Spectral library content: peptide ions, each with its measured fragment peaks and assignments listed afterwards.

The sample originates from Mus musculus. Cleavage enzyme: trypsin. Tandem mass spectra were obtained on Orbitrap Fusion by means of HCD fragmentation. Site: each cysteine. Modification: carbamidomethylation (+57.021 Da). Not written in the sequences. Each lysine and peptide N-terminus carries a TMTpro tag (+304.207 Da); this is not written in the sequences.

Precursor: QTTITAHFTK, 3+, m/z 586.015
110.07/100 immonium H; 120.08/39 immonium F; 149.54/5; 149.55/9; 149.56/7; 149.56/25; 149.57/12; 149.58/10; 149.58/6; 149.59/4
155.05/5; 172.07/12; 173.50/8; 175.12/9; 181.11/6 AH-CO internal; 209.10/7 AH internal; 230.17/10; 233.18/7; 257.14/11 HF-CO internal; 274.12/7
285.14/9 HF internal; 286.12/4; 300.18/7; 305.22/11 cleaved tag; 309.18/13; 323.23/21; 365.73/7; 388.29/7; 409.75/5 y4-H2O++; 416.25/19
418.75/14 y4++; 425.25/12; 433.27/18 b1; 451.32/34 y1; 499.30/22; 508.34/10; 515.31/6; 515.81/7; 529.30/8 b7++; 534.32/14 b2
534.36/4 y2-H2O; 548.34/5; 552.37/69 y2; 553.84/4; 570.34/7; 588.84/4; 617.36/12 b3-H2O; 635.37/40 b3; 662.38/7; 699.44/65 y3
748.46/27 b4; 798.45/13; 800.46/9; 821.44/5; 831.49/14 b5-H2O; 836.50/17 y4; 849.50/36 b5; 902.53/24 b6-H2O; 907.53/10 y5; 920.54/41 b6
1006.53/4; 1008.58/5 y6; 1435.77/4; 1445.79/4
Estimated probability: 0.99